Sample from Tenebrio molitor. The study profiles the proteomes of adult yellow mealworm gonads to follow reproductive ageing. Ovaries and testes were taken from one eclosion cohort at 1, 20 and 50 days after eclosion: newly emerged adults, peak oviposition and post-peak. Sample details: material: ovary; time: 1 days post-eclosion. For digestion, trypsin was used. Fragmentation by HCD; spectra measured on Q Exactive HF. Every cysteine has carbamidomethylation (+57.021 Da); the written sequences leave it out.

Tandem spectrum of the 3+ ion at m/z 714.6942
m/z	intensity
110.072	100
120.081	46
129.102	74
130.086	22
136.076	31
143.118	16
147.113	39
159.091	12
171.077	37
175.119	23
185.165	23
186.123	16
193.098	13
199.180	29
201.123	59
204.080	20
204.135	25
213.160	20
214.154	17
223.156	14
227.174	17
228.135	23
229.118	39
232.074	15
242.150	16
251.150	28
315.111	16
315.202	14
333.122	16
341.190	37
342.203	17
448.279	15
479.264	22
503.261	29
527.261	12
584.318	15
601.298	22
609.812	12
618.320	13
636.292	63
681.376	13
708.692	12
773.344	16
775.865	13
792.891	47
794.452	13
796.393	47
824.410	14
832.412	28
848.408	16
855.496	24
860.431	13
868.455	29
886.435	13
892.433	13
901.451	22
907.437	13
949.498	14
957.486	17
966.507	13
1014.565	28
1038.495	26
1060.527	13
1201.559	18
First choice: DILHLFEHVNQPDKN(+0.98)HGK (fairly high)
Chemical formula: C95H144N28O29
Error: -2.2 ppm
Share of listed intensity explained: 58%
Backbone bonds with an ion: 13 of 17
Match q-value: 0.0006
From protein: Uncharacterized protein (GEV33_011200, A0A8J6HC23)
Location: 774-791
Protein's organism: Tenebrio molitor
Matched peaks: 147.11 [y1], 204.14 [y2], 341.19 [y3], 584.32 [y5], 796.39 [y7], 1038.50 [y9], 775.87 [y13^2], 832.41 [y14^2], 957.49 [y16^2], 229.12 [b2], 342.20 [b3], 479.26 [b4], 868.46 [b7], 503.26 [b8^2], 609.81 [b10^2], 901.45 [b15^2], 129.10 [y1-18], 130.09 [y1-17], 186.12 [y2-18], 907.44 [y8-17], 601.30 [b10-17^2], 892.43 [b15-18^2], 201.12 [a2], 708.69 [precursor-18^3], 199.18 [int(IL-28)], 223.16 [int(LH-28)], 227.17 [int(IL)], 251.15 [int(LH)], 527.26 [int(HLFE)], 110.07 [immonium H], 120.08 [immonium F]